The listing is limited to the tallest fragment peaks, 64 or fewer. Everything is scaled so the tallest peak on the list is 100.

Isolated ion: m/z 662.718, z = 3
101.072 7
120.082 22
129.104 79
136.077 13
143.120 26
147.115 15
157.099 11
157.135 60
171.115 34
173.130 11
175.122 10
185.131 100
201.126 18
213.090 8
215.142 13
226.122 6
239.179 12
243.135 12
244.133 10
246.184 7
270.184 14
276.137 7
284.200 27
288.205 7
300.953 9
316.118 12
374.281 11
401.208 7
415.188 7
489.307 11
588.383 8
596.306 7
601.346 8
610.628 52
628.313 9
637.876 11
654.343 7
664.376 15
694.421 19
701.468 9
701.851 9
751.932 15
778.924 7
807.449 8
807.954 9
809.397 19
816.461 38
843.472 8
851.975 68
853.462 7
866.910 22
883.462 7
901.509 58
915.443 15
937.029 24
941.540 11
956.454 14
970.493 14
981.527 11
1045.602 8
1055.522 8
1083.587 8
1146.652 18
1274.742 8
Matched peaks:
| m/z | ion |
|---|---|
| 147.115 | y1 +K |
| 246.184 | y2 +V |
| 374.281 | y3 +K |
| 489.307 | y4 +D |
| 588.383 | y5 +V |
| 701.468 | y6 +L |
| 1045.602 | y9 +TQD |
| 1146.652 | y10 +T |
| 1274.742 | y11 +K |
| 637.876 | y11++ |
| 694.421 | y12++ +I |
| 751.932 | y13++ +D |
| 816.461 | y14++ +E |
| 851.975 | y15++ +A |
| 901.509 | y16++ +V |
| 601.346 | y16+++ |
| 937.029 | y17++ +A |
| 185.131 | b2 +LA |
| 284.200 | b3 +V |
| 941.540 | b9 |
| 129.104 | y1-H2O |
| 807.449 | y14-H2O++ |
| 157.135 | a2 |
| 143.120 | int(AV-CO) |
| 171.115 | int(AV) |
| 244.133 | int(DK) |
| 316.118 | int(AED) |
| 415.188 | int(VAED) |
| 101.072 | imm. Q |
| 807.954 | y14-H2O++ M+1 |
Best hit: LAVAEDIKTTQDLVDKVK [secure]
Modifications: none; Elemental formula: C87H152N22O30; Theoretical neutral mass: 1985.1045 Da; Bond coverage: 15 of 17; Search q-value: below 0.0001; Observed mass: 1985.132 Da; Residues the ladder does not order: T10-D12

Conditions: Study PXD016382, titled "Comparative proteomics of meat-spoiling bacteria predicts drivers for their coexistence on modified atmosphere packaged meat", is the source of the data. Recorded for this sample: material: bacterial cells; medium: meat simulation medium; time: exponential growth phase. Enzyme used for proteolysis: trypsin. Acquisition: HCD on Q Exactive HF-X.